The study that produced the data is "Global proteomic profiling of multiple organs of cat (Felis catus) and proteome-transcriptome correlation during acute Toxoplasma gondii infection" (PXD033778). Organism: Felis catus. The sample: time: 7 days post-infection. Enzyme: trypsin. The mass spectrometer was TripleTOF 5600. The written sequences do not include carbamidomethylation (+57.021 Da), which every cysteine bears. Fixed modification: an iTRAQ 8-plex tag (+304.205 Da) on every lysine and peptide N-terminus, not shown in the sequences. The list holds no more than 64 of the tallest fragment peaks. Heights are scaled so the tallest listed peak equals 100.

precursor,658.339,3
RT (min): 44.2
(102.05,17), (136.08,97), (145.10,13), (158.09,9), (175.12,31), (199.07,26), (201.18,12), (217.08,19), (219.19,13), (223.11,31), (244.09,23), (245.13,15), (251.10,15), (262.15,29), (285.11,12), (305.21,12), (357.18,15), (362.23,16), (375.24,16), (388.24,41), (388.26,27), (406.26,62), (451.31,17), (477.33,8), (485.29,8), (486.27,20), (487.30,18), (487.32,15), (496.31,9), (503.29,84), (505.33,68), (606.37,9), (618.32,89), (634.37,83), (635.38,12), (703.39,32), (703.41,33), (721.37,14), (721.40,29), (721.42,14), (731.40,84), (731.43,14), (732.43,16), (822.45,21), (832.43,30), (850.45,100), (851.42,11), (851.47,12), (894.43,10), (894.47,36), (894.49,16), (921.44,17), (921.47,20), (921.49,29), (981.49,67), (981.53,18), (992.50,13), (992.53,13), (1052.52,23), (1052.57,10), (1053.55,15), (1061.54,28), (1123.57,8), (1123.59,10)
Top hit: TVESEAASYLDQISR
How sure: very strong
Modified residues: only the fixed ones
Bond coverage: 14 of 14
Organism: Felis catus
Precursor neutral mass: 1971.995 Da
Order not shown by the fragments: none
Peaks accounted for:
b5: 850.45
immonium Y: 136.08
y5: 618.32
y4: 503.29
y6: 731.40
b3: 634.37
b2: 505.33
y8: 981.49
b1: 406.26
y7: 894.47
b4-18: 703.39
int SY-28: 223.11
y1: 175.12
b5-18: 832.43
y2: 262.15
b4: 721.40
b6: 921.49
b8-18: 1061.54
int ES-18: 199.07
int DQ: 244.09
y9: 1052.52
a5: 822.45
y4-17: 486.27
int ES: 217.08
immonium E: 102.05
y3: 375.24
int SY: 251.10
int LDQ: 357.18
y2-17: 245.13
b2-18: 487.32
b7: 992.53
a3: 606.37
y1-17: 158.09
a2: 477.33
y4-18: 485.29
y10: 1123.57